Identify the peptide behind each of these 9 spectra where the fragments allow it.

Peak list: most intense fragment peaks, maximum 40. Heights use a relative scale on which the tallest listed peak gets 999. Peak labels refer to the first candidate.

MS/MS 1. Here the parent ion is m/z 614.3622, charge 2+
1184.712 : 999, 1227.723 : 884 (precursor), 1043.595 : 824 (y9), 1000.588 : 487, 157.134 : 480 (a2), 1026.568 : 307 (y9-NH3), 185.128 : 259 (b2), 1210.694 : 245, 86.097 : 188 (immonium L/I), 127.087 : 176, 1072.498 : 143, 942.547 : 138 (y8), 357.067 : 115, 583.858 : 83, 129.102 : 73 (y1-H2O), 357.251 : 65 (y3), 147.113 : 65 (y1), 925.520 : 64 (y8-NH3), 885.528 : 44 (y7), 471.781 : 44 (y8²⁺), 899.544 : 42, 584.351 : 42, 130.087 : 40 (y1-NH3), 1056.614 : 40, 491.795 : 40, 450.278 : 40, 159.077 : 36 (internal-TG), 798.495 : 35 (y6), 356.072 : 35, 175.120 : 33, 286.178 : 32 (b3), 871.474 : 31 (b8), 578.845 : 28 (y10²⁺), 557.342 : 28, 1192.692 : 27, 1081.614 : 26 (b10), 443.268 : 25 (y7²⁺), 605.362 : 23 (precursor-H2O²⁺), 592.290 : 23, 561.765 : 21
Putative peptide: AITGSNK[Carbamyl]RPLK
Est. probability: 80%
Observed mass: 1226.710 Da

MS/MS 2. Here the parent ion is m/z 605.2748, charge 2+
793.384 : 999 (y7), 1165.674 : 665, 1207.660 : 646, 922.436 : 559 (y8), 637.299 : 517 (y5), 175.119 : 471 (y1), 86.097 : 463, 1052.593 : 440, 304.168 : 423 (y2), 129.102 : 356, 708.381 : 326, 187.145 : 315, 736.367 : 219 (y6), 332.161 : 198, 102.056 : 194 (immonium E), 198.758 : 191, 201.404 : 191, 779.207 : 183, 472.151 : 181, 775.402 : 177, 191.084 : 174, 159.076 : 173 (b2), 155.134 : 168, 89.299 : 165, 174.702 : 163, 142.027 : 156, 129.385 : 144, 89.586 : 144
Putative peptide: ASEEGVM[Dioxidation]VAER
Est. probability: 85%
Modified residues: dioxidation on M7 | Chemical formula: C47H80N14O21S | Backbone bonds with an ion: 7 of 10 | Protein: Dihydrolipoyl dehydrogenase (lpdG, Q9I3D1) | Observed mass: 1208.535 Da

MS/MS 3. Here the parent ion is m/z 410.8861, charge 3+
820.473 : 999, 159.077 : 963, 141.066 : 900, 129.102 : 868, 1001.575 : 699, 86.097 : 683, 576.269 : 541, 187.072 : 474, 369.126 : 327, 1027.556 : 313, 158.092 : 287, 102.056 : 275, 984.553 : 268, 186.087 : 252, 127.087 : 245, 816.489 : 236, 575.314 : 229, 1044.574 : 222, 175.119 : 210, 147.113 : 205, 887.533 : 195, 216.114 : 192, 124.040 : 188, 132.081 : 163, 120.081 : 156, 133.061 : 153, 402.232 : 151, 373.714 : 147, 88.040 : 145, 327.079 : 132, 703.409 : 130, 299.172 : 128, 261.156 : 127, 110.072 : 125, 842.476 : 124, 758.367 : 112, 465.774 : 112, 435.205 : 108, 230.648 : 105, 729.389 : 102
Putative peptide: none found
Observed mass: 1229.636 Da

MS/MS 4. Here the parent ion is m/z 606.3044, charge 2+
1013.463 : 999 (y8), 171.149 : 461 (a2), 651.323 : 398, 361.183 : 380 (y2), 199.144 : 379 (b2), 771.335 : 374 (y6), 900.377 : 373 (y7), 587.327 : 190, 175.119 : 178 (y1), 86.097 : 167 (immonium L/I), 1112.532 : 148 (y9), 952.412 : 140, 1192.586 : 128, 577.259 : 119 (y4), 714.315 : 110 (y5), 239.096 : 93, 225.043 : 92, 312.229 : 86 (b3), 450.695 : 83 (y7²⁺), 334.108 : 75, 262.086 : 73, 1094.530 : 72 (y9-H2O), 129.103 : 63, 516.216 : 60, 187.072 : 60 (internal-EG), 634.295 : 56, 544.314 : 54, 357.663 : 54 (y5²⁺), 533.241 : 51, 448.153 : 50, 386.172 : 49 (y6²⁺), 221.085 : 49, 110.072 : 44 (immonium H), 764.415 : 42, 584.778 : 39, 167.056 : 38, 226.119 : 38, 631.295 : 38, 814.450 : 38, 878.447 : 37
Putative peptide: VVLEGHTDE[Carbamidomethyl]R
Est. probability: 75%
Observed mass: 1210.594 Da

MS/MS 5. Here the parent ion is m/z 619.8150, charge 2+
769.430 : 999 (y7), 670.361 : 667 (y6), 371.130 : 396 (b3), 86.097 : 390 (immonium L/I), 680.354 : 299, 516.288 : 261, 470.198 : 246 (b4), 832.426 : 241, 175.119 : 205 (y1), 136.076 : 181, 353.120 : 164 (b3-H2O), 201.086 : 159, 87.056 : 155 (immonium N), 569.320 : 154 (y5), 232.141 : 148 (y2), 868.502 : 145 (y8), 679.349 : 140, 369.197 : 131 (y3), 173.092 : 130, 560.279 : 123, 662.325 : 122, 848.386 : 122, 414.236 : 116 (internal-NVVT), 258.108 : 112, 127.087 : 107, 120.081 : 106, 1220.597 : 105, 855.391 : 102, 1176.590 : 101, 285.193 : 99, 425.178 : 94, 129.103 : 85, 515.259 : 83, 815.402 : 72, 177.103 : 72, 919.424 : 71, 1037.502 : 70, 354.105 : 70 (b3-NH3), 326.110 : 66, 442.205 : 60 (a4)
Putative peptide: [Formyl]-NNNVVTSIHGR
Est. probability: 90%
Modified residues: formylation on the N-terminus | Chemical formula: C50H83N19O18 | Backbone bonds with an ion: 7 of 10 | Protein: Glyceraldehyde-3-phosphate dehydrogenase-like protein (gap2, Q02PG5) | Observed mass: 1237.615 Da

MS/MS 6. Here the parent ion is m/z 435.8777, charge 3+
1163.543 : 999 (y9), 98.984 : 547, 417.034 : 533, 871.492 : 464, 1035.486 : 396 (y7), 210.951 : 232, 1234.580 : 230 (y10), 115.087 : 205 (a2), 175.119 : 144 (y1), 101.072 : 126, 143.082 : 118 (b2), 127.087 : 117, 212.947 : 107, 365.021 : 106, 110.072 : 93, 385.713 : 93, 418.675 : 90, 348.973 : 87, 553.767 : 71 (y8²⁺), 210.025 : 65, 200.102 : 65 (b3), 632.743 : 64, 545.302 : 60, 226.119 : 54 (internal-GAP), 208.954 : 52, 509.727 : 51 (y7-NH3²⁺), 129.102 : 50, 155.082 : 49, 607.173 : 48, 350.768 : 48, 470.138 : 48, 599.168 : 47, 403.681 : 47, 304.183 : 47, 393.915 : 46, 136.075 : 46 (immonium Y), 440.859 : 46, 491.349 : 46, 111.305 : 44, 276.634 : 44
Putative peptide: AAGAPEE[Carbamidomethyl]EYRR
Est. probability: 20%
Lower-ranked matches: AAGAPEEE[Carbamidomethyl]YRR, probability 20%; AAGAPE[Carbamidomethyl]EEYRR, probability 20%
Positional isomers that this scan does not fully resolve.
Observed mass: 1304.611 Da

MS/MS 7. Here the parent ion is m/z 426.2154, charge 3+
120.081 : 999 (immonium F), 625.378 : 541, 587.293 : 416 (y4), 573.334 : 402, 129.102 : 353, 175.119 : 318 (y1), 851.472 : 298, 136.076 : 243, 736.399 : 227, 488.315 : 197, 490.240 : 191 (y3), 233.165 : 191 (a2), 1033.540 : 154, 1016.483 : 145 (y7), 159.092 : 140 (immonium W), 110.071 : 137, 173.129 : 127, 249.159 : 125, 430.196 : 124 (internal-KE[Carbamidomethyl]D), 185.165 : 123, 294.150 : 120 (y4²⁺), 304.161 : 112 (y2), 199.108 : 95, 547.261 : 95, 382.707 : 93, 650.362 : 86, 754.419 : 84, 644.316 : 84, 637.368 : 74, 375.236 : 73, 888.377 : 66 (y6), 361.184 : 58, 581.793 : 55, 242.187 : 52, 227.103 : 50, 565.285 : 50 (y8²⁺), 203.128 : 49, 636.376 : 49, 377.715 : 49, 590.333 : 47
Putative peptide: FLKE[Carbamidomethyl]DPWER
Est. probability: 40%
Lower-ranked matches: FLKED[Carbamidomethyl]PWER, probability 30%
Positional isomers that this scan does not fully resolve.
Observed mass: 1275.624 Da

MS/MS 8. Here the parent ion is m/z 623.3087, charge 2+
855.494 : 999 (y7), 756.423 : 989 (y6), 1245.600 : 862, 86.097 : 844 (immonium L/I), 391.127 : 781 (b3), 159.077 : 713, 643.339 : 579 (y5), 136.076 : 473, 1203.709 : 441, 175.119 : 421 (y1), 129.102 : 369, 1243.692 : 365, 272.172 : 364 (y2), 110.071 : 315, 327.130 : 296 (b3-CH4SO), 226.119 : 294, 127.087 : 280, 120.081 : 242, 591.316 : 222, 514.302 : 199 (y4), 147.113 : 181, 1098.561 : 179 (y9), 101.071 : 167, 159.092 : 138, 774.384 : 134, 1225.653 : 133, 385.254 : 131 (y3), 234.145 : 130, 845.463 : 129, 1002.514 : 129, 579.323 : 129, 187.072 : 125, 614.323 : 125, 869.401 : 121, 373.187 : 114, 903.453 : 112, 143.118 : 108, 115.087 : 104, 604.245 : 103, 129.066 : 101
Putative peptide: M[Oxidation]GE[Carbamidomethyl]VLEEIPR
Est. probability: 60%
Lower-ranked matches: [Carbamidomethyl]-M[Oxidation]GEVLEEIPR, probability 10%
Positional isomers that this scan does not fully resolve.
Observed mass: 1244.603 Da

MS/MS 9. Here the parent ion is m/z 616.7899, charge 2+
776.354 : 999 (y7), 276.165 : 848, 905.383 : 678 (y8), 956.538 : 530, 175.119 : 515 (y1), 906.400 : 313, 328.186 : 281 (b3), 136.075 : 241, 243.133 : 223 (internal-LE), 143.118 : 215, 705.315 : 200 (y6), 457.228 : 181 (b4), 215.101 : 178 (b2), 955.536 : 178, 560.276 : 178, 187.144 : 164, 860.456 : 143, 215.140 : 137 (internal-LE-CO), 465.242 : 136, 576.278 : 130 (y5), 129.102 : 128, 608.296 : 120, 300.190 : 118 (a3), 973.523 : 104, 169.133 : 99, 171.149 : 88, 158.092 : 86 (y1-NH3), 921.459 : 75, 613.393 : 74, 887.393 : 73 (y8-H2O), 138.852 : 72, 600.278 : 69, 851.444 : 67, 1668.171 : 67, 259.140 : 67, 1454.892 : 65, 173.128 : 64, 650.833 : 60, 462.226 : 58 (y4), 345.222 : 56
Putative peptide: [Formyl]-SVLEAENSAER
Est. probability: 80%
Lower-ranked matches: S[Formyl]VLEAENSAER, probability 5%
Positional isomers that this scan does not fully resolve.
Protein: Small ribosomal subunit protein bS1 (rpsA, Q9HZ71) | Observed mass: 1231.565 Da

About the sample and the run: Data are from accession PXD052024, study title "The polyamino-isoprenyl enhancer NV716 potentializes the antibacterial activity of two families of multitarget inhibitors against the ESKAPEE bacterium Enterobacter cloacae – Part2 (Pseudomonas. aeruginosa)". The sample was taken from Pseudomonas aeruginosa BWHPSA046. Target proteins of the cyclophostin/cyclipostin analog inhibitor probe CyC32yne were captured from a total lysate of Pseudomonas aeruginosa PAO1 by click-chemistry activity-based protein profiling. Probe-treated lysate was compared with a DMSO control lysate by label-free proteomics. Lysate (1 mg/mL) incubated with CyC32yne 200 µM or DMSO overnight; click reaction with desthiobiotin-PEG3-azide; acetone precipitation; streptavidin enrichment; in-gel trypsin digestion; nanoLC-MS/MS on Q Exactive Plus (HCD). Digested with trypsin. Spectrometer: Q Exactive Plus. These are deconvoluted peaks, so an ion of higher charge, the precursor included, can appear at its 1+ m/z.